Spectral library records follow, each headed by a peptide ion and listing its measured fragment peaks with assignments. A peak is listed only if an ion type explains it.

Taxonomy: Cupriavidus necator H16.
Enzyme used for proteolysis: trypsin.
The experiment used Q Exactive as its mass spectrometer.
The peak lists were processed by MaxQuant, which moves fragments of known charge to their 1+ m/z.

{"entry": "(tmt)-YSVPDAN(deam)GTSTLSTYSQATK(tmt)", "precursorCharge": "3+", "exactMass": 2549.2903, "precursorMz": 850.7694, "ms2": [[136.077, 29, "imm(Y)"], [187.146, 8, "internal TL-CO"], [201.125, 6, "internal LS"], [213.088, 9, "internal PD"], [215.141, 8, "internal TL"], [216.099, 6, "internal SQ"], [230.172, 89, "cleaved tag"], [274.106, 7, "internal N(deam)GT"], [284.160, 7, "internal SVP"], [376.278, 57, "y1"], [393.235, 12, "b1"], [399.153, 13, "internal PDAN(deam)"], [456.175, 8, "internal PDAN(deam)G"], [477.326, 53, "y2"], [480.269, 24, "b2"], [548.363, 52, "y3"], [551.341, 15, "a3"], [561.326, 9, "b3-H2O"], [579.337, 100, "b3"], [659.394, 9, "y4-NH3"], [676.424, 18, "y4"], [745.439, 7, "y5-H2O"], [763.455, 58, "y5"], [791.418, 49, "b5"], [862.454, 43, "b6"], [926.516, 24, "y6"], [977.483, 23, "b7"], [1027.566, 12, "y7"], [1034.502, 33, "b8"], [1114.597, 28, "y8"], [1117.543, 12, "b9-H2O"], [1135.547, 10, "b9"], [1204.573, 7, "b10-H2O"], [1305.619, 17, "b11-H2O"]]}
Match confidence: 99%